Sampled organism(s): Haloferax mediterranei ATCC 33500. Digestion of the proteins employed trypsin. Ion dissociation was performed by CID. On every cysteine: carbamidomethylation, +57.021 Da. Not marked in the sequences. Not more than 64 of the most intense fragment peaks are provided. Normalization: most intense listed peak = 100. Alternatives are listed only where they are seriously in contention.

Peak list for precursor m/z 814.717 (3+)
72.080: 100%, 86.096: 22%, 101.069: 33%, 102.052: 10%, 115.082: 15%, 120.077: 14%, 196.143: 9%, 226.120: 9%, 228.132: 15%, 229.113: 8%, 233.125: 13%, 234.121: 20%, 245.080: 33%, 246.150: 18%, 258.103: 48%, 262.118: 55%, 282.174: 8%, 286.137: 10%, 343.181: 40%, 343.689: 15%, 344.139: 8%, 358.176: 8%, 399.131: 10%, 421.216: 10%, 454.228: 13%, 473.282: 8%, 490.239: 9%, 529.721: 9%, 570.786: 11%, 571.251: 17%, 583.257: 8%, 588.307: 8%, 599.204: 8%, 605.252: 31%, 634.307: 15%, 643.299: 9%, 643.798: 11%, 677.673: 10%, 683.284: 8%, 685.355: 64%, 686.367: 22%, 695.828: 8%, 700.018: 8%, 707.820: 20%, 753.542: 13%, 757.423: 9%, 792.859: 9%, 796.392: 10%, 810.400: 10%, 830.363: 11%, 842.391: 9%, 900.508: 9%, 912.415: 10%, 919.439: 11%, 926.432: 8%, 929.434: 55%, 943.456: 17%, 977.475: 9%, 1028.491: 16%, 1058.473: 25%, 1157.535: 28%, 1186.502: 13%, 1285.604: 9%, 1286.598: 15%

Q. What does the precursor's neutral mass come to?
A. 2441.129 Da, the result of (m/z minus 1.00728) times 3.

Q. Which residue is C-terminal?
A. Residue: arginine (R).

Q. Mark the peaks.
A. 473.282 [y4], 588.307 [y5 +D], 685.355 [y6 +P], 343.181 [y6^2+], 929.434 [y8 +DE], 1028.491 [y9 +V], 643.299 [y11^2+ +QE], 919.439 [y16^2+], 262.118 [b2 +FN], 490.239 [b4 +LD], 605.252 [b5 +D], 830.363 [b7 +PQ], 943.456 [b8 +I], 1058.473 [b9 +D], 1157.535 [b10 +V], 1285.604 [b11 +Q], 796.392 [y7-H2O], 912.415 [y8-NH3], 634.307 [y11-H2O^2+], 358.176 [b3-NH3], 926.432 [b8-NH3], 234.121 [a2], 228.132 [internal NL], 454.228 [internal DPQI], 72.080 [immonium V], 86.096 [immonium L/I], 101.069 [immonium Q], 120.077 [immonium F], 643.798 [y11^2+ isotope]

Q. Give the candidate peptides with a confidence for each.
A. FNLDDPQIDVQEVDEPDLNAR
Reliability: 99%

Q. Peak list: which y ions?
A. y4, y5, y6, y8, y9, y11 and y16.

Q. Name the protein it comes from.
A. Small ribosomal subunit protein uS3 (rps3P, I3R7Q3), residues 73 to 93.

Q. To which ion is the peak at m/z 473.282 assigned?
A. The peak at m/z 473.282 is the ion y4, which here means the last 4 residues (LNAR), charge 1+.